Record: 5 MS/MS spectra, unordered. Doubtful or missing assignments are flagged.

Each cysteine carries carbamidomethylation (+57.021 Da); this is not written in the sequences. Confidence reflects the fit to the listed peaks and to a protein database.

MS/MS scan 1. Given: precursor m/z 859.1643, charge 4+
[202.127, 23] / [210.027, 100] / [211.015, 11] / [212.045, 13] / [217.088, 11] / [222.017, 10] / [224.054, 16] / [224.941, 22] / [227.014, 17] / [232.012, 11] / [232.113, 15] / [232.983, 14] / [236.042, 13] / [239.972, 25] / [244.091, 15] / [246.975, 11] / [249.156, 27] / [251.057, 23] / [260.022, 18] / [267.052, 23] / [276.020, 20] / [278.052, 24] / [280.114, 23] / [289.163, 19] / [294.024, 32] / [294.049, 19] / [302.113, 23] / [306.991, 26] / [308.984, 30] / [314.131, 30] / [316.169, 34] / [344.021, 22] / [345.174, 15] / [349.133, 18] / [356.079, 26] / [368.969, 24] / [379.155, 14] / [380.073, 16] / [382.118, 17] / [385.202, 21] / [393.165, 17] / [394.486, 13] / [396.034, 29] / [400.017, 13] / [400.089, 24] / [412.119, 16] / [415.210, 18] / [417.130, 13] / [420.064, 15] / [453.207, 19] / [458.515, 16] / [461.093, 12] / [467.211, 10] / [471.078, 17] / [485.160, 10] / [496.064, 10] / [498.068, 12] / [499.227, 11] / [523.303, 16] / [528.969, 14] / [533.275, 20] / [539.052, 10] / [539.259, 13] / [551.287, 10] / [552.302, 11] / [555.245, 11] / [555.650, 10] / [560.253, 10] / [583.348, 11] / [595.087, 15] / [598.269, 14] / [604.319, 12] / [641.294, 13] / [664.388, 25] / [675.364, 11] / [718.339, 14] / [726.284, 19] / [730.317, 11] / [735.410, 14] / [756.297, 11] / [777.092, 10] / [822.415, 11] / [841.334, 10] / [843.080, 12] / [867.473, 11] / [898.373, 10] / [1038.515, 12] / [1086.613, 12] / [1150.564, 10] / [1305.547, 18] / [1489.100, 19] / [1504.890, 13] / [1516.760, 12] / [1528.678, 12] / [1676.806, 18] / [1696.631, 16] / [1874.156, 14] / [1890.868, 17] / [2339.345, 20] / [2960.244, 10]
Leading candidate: HINSVLAGDQDIGDLLPFPTDTFQLFDECR (tentative)
Ions assigned:
b5-H2O 533.275
b5 551.287
b6 664.388
b14^2+ 718.339
y5 726.284
b7 735.410
b16-H2O^2+ 822.415
b11 1150.564
y12 1528.678

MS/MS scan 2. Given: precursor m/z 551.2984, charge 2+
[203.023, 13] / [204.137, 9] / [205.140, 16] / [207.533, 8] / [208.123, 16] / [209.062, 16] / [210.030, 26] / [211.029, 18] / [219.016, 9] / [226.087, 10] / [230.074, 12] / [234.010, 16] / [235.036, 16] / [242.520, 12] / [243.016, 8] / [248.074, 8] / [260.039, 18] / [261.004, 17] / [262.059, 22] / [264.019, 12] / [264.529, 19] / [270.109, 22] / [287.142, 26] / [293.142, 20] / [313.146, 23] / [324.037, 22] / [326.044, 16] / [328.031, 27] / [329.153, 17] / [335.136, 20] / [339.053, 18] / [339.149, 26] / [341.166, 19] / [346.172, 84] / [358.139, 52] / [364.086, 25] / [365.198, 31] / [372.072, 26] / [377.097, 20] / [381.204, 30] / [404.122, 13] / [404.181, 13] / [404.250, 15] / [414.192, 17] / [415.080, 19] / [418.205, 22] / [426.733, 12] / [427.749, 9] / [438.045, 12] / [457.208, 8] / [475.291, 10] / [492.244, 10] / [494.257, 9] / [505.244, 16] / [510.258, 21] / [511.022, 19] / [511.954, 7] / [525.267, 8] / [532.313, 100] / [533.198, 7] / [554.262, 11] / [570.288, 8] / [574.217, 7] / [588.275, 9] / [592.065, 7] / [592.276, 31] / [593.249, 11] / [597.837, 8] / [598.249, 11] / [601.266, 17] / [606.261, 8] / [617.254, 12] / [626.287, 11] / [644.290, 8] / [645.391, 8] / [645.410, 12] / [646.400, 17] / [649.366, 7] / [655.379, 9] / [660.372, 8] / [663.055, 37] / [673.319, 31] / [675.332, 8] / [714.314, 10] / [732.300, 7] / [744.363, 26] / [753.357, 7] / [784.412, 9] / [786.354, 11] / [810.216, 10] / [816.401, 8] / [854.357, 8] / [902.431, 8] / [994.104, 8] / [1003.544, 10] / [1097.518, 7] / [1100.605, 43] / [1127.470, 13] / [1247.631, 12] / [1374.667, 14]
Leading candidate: VDNQIGASIGK (fairly confident)
Precursor error: -0.3 ppm
Backbone bonds with an ion: 6 of 10
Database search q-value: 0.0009
Ions assigned:
y2 204.137
b3 329.153
y4 404.250
b4 457.208
y5 475.291
y6 532.313
b5 570.288
y7 645.391

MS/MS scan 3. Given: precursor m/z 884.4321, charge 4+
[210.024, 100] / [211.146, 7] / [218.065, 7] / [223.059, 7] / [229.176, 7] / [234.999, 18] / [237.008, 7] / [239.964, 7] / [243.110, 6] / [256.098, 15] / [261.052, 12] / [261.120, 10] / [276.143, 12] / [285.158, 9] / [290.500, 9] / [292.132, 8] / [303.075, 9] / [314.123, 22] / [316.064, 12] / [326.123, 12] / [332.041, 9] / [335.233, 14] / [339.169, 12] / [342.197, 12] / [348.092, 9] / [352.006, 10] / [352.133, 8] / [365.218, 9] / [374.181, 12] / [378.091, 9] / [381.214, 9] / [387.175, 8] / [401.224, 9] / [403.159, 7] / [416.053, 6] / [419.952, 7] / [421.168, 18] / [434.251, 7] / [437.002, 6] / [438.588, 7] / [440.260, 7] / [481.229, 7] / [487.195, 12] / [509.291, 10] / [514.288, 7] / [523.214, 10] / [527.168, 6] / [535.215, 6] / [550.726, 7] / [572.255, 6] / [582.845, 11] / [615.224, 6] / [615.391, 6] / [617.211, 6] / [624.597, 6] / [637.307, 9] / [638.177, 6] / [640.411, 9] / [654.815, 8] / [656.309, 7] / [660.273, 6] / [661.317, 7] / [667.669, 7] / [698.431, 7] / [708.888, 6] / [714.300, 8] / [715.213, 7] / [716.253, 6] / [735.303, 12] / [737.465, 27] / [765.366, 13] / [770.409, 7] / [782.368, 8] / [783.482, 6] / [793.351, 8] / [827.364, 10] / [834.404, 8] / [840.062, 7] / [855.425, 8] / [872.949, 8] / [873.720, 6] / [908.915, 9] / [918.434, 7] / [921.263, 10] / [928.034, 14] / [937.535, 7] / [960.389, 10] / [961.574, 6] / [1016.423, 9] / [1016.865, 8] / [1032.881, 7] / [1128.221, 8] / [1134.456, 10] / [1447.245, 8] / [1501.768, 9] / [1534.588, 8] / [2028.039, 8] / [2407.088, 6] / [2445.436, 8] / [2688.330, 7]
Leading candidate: FGDTPSEPSDTLFLGNLSFNADRDAIFELFAK (tentative)
Ions assigned:
a3 292.132
y3 365.218
b4-H2O 403.159
b4 421.168
y7^2+ 434.251
b11 1134.456
y18 2028.039

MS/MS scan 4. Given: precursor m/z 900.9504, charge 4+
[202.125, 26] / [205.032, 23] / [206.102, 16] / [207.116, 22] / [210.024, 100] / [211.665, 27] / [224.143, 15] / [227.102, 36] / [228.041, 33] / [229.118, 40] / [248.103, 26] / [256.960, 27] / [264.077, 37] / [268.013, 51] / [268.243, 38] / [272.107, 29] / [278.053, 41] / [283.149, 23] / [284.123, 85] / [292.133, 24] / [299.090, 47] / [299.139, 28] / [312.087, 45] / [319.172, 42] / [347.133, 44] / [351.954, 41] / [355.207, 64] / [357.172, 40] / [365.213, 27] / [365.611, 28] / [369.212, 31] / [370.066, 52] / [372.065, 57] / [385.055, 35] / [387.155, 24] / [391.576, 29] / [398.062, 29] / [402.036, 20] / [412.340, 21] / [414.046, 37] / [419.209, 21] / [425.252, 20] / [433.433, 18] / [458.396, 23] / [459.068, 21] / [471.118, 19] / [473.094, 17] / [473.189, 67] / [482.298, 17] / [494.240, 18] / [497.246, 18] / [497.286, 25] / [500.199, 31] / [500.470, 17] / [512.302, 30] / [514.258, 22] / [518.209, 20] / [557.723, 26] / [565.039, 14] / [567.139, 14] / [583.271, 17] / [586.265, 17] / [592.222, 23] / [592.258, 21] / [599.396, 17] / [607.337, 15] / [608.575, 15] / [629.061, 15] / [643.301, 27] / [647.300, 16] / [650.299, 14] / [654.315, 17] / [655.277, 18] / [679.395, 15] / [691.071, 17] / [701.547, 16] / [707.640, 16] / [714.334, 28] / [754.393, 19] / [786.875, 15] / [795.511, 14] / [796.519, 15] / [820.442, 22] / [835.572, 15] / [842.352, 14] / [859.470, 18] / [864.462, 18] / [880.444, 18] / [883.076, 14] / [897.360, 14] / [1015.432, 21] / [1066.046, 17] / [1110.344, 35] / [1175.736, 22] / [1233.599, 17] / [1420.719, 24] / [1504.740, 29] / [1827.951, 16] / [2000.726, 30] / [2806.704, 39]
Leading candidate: DLEDIGAGDQGIMFGYATDETPEGLPLTILLAHK (tentative)
Ions assigned:
b2 229.118
y3 355.207
b4 473.189
b5 586.265
b6 643.301
b7 714.334
y7 795.511
y11 1175.736

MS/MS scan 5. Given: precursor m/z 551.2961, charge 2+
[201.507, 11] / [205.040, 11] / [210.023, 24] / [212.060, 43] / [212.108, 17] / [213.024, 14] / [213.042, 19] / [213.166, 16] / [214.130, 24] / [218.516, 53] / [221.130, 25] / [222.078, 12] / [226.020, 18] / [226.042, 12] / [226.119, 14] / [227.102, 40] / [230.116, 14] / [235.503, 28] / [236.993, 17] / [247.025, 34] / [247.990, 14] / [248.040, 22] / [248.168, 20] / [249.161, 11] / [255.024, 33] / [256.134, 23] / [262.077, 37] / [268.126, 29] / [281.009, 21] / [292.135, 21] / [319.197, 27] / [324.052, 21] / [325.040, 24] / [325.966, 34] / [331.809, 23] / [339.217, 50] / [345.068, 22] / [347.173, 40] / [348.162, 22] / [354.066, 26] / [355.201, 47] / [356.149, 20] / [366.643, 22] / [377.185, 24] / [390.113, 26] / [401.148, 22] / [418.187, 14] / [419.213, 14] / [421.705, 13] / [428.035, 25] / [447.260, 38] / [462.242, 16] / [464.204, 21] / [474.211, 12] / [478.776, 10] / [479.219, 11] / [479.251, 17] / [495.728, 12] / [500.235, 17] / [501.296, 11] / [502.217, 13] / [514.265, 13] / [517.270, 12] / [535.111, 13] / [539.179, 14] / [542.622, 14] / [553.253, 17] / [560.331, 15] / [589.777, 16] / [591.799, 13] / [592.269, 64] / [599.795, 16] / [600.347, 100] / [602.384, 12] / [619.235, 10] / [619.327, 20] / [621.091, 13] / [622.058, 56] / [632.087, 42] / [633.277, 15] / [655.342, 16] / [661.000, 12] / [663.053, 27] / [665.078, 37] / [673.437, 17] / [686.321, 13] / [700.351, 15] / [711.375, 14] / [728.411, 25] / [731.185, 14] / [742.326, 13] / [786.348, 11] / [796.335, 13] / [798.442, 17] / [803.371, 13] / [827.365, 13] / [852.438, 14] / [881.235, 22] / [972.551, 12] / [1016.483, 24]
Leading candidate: ENGQLIGAATK (fairly confident)
Precursor error: -4.5 ppm
Backbone bonds with an ion: 5 of 10
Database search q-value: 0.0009
Ions assigned:
y3 319.197
y5 447.260
y6 560.331
b6 655.342
y7 673.437
y10 972.551

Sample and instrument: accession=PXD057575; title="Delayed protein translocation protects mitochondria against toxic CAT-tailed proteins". Sample source (organism): Saccharomyces cerevisiae. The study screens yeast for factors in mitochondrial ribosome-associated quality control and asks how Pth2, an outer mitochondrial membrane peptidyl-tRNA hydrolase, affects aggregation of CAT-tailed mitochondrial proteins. Digestion was done with trypsin. What were the spectra measured on? impact II. Peaks come from MaxQuant's processed lists, in which most multiply charged fragments are given as 1+.